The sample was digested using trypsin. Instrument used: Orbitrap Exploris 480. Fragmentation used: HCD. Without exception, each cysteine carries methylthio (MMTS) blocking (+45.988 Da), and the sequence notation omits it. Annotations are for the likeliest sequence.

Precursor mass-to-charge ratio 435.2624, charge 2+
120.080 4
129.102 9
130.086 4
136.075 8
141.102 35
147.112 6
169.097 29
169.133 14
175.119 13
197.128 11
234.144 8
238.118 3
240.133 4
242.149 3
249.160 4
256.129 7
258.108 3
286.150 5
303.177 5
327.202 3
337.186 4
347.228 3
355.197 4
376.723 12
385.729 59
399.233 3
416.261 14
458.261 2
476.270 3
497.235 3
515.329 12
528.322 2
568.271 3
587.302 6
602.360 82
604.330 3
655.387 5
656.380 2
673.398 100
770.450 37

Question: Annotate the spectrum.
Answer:
175.119 → y1+ +R
303.177 → y2+ +Q
416.261 → y3+ +I
515.329 → y4+ +V
602.360 → y5+ +S
673.398 → y6+ +A
770.450 → y7+ +P
385.729 → y7++
197.128 → b2+ +VP
355.197 → b4+ +AS
286.150 → y2-NH3+
399.233 → y3-NH3+
655.387 → y6-H2O+
376.723 → y7-H2O++
337.186 → b4-H2O+
169.133 → a2+
327.202 → a4+
141.102 → internal-PA-CO
169.097 → internal-PA
238.118 → internal-PAS-H2O
242.149 → internal-IQ
256.129 → internal-PAS

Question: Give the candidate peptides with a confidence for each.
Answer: VPASVIQR 0.99

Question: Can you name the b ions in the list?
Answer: b2 and b4.

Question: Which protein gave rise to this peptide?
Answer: Uncharacterized protein (AXG93_3384s1200, A0A176WHL7), residues 164 to 171.